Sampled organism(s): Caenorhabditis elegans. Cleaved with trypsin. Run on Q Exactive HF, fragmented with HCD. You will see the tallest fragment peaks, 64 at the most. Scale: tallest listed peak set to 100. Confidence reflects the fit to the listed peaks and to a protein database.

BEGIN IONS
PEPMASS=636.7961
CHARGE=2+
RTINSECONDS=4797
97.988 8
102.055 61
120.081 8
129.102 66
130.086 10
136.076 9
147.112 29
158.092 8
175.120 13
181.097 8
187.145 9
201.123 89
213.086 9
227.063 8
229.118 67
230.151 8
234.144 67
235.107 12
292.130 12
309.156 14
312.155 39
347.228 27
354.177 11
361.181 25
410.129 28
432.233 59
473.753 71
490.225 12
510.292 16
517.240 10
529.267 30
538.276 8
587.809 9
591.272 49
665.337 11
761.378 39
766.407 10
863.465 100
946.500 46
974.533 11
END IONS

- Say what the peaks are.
  y1 +K at 147.112 | y2 +S at 234.144 | y3 +L at 347.228 | y4 +Y at 510.292 | y6 +QQ at 766.407 | y7 +P at 863.465 | y7^2 at 432.233 | b2 +VE at 229.118 | b3 +T(+79.97) at 410.129 | y1-18 at 129.102 | y1-17 at 130.086 | y8-98 at 946.500 | y8-98^2 at 473.753 | y9-98^2 at 538.276 | b3-98 at 312.155 | a2 at 201.123 | parent-98^2 at 587.809 | QY internal at 292.130 | PQQ internal at 354.177 | PQQY internal at 517.240 | immonium E at 102.055 | immonium Y at 136.076

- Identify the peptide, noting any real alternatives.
  VET(+79.97)PQQYLSK
Probability: 99%

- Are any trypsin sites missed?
  None.

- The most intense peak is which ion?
  The signal at m/z 863.465 corresponds to y7, namely the last 7 residues (PQQYLSK), charge 1+.